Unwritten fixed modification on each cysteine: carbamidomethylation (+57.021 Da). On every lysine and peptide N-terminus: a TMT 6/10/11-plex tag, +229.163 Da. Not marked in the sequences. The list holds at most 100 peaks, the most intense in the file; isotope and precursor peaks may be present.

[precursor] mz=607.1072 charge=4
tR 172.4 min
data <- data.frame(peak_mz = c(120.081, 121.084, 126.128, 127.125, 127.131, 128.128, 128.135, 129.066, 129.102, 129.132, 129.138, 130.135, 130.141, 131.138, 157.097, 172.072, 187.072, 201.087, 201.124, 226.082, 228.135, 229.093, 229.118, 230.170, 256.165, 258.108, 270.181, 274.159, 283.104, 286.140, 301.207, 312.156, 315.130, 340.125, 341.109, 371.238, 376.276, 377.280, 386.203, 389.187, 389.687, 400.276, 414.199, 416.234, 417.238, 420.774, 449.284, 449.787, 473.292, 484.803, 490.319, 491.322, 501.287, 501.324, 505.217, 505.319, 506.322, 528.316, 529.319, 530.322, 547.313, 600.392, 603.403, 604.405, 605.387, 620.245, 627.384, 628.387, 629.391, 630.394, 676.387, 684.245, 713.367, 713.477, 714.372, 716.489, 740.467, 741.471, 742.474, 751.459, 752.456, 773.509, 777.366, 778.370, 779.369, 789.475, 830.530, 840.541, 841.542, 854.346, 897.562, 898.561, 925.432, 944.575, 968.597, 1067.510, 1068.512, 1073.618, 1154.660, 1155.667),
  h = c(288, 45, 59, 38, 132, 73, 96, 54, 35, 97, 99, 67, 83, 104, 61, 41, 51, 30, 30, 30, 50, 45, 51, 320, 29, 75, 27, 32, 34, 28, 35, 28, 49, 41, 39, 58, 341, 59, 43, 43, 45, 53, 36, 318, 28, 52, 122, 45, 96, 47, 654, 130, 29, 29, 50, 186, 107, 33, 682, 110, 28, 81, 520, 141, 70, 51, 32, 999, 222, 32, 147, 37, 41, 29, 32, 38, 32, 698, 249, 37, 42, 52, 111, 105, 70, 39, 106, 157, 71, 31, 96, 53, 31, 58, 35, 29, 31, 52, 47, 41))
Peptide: ADLVIVGAEGVVENGGIINK
Est. probability: 99%
Other possibilities: -
Modifications: only the fixed ones
Formula: C102[13C]8H187N25[15N]2O33
Monoisotopic mass: 2424.3994 Da
Error: +0.1 ppm
Matched intensity: 77%
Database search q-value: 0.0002
Taxon: Homo sapiens
Observed mass: 2424.400 Da
Residues whose order the peaks leave open: E9-G10
Peaks accounted for:
m/z 376.276: y1
m/z 490.319: y2
m/z 603.403: y3
m/z 716.489: y4
m/z 773.509: y5
m/z 830.530: y6
m/z 944.575: y7
m/z 1073.618: y8
m/z 301.207: b1
m/z 416.234: b2
m/z 529.319: b3
m/z 628.387: b4
m/z 741.471: b5
m/z 840.541: b6
m/z 897.562: b7
m/z 968.597: b8
m/z 1154.660: b10
m/z 473.292: y2-NH3
m/z 501.324: a3
m/z 600.392: a4
m/z 713.477: a5
m/z 129.066: int(GA)
m/z 129.102: int(VG-CO)
m/z 157.097: int(VG)
m/z 172.072: int(NG)
m/z 187.072: int(EG)
m/z 201.087: int(AE)
m/z 201.124: int(DL-CO)
m/z 228.135: int(IN)
m/z 229.093: int(NGG)
m/z 229.118: int(DL)
m/z 256.165: int(GVV)
m/z 258.108: int(GAE)
m/z 270.181: int(IVG)
m/z 286.140: int(EGV)
m/z 315.130: int(GAEG)
m/z 230.170: cleaved tag
m/z 126.128: reporter
m/z 127.125: reporter
m/z 127.131: reporter
m/z 128.128: reporter
m/z 128.135: reporter
m/z 129.132: reporter
m/z 129.138: reporter
m/z 130.135: reporter
m/z 130.141: reporter
m/z 131.138: reporter
m/z 377.280: y1 isotope
m/z 417.238: b2 isotope
m/z 491.322: y2 isotope
m/z 530.322: b3 isotope
m/z 604.405: y3 isotope
m/z 629.391: b4 isotope
m/z 630.394: b4 2nd isotope
m/z 742.474: b5 isotope
m/z 841.542: b6 isotope
m/z 898.561: b7 isotope
m/z 1155.667: b10 isotope

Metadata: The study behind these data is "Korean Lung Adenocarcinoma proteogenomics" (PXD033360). The sample was prepared from Homo sapiens. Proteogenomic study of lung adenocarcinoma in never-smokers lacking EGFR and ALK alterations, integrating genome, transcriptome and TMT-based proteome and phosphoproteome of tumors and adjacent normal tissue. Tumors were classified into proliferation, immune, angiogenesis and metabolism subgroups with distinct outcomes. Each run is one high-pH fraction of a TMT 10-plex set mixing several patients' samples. Sample conditions: material: lung tissue; clinical group: never-smoker lung adenocarcinoma without EGFR or ALK alteration; extract: tryptic peptides, high-pH reversed-phase fraction, global proteome; fraction: 19. Proteins were cut into peptides with trypsin. Instrument used: Q Exactive. Fragmentation used: HCD.